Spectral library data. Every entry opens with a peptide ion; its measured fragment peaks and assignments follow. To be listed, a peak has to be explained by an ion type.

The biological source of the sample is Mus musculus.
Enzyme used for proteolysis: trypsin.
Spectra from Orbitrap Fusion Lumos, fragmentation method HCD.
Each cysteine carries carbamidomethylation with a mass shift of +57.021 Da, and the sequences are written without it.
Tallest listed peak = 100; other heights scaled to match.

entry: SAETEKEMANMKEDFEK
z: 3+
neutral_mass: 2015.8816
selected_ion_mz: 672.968
productMz: [159.07, 231.10, 258.14, 288.12, 423.22, 538.24, 577.26, 620.27, 643.95, 644.28, 649.27, 667.29, 686.29, 686.79, 750.34, 775.34, 795.38, 797.83, 814.86, 856.87, 865.38, 865.88, 920.90, 921.39, 926.42, 929.90, 977.42, 1040.45, 1111.49, 1242.53, 1371.57]
intensity: [60, 15, 17, 24, 23, 21, 15, 21, 16, 27, 20, 100, 15, 17, 45, 20, 46, 26, 29, 24, 56, 69, 25, 38, 25, 55, 22, 26, 20, 19, 17]
ion: ["b2", "internal ET", "y2-H2O", "b3", "y3", "y4", "y14+++", "y15+++", "y16+++", "y16+++ M+1", "y5-H2O", "y5", "y11++", "y11++ M+1", "y12++", "b7", "y6", "b14++", "y13++", "y14-NH3++", "y14++", "y14++ M+1", "y15-H2O++", "y15-NH3++", "y7", "y15++", "b9", "y8", "y9", "y10", "y11"]
Assignment confidence: confident

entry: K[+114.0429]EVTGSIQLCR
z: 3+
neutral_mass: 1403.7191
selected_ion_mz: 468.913
productMz: [133.04, 175.12, 242.15, 315.17, 318.12, 335.15, 372.19, 448.23, 471.26, 558.28, 559.26, 572.30, 576.29, 611.31, 629.32, 688.36, 689.37, 698.34, 716.36, 776.41, 811.43, 829.44, 833.43]
intensity: [3, 15, 4, 3, 8, 25, 7, 67, 12, 9, 38, 7, 100, 5, 12, 3, 10, 30, 60, 3, 6, 10, 4]
ion: ["imm(C(cam))", "y1", "internal IQ", "b5++", "y2-NH3", "y2", "b2", "y3", "b3", "y4-H2O", "y4-NH3", "b4", "y4", "b5-H2O", "b5", "a6", "y5", "b6-H2O", "b6", "y6", "b7-H2O", "b7", "y7"]
Assignment confidence: confident

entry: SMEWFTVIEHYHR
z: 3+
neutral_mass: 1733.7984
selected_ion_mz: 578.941
productMz: [159.09, 175.12, 191.08, 219.08, 348.12, 427.72, 475.24, 527.77, 601.31, 612.30, 685.83, 694.35, 741.34, 749.86, 758.87, 854.43, 953.49, 1054.54]
intensity: [22, 23, 100, 48, 19, 22, 17, 29, 62, 35, 27, 53, 47, 26, 42, 72, 40, 66]
ion: ["imm(W)", "y1", "a2", "b2", "b3", "y6++", "y3", "y8++", "y9++", "y4", "y10-NH3++", "y10++", "y5", "y11-H2O++", "y11++", "y6", "y7", "y8"]
Assignment confidence: confident